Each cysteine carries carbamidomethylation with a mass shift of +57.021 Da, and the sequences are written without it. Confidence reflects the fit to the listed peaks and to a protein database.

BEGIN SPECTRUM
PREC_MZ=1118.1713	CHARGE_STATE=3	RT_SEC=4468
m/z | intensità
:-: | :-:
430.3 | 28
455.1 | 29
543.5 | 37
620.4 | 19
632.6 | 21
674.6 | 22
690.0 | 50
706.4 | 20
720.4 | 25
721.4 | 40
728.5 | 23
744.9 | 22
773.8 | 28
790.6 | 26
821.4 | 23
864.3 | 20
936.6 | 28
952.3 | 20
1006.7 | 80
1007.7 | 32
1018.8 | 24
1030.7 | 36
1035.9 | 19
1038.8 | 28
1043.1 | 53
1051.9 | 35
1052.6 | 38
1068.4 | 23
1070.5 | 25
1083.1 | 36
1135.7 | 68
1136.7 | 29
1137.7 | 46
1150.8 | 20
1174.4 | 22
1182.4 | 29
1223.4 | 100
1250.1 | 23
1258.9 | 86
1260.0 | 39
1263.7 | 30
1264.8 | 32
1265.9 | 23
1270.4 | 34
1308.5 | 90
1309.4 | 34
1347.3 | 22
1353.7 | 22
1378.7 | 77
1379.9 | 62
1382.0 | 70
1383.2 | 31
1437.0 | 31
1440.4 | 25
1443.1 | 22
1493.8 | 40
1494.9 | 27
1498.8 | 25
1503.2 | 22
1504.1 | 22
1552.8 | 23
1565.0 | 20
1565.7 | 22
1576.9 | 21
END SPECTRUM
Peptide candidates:
1) TVM[+15.9949]ENFVAFVDKCCAADDKEGCFVLEGPK - 0.99
PTMs: oxidation on M3
Monoisotopic mass: 3351.4920 Da
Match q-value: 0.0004
Residues whose order the peaks leave open: T1-V2, E4-N5, F9-A15, G21-V24, E26-K29
Peak assignments: 430.3 y4+; 543.5 y5+; 632.6 y11++; 690.0 y12++; 720.4 b6-H2O+; 721.4 b6-NH3+; 1006.7 y9+; 1007.7 y9+ 13C; 1051.9 y27+++; 1135.7 y10+; 1174.4 b20++; 1223.4 y21++; 1258.9 y22++; 1263.7 y11+; 1308.5 y23++; 1347.3 b23-H2O++; 1378.7 y12+; 1382.0 y24++; 1493.8 y13+; 1494.9 y13+ 13C; 1503.2 y26++; 1565.0 y14+; 1576.9 y27++

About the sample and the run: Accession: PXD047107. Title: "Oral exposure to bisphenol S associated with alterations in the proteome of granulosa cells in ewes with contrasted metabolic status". The sample analysed here came from Ovis aries. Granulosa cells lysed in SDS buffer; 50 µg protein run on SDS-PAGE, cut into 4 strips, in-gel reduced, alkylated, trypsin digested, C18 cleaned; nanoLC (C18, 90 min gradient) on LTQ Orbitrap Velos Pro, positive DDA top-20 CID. The proteins underwent trypsin digestion. Instrument used: LTQ Orbitrap Velos. Low-resolution MS/MS; allow 0.5 m/z on fragment masses.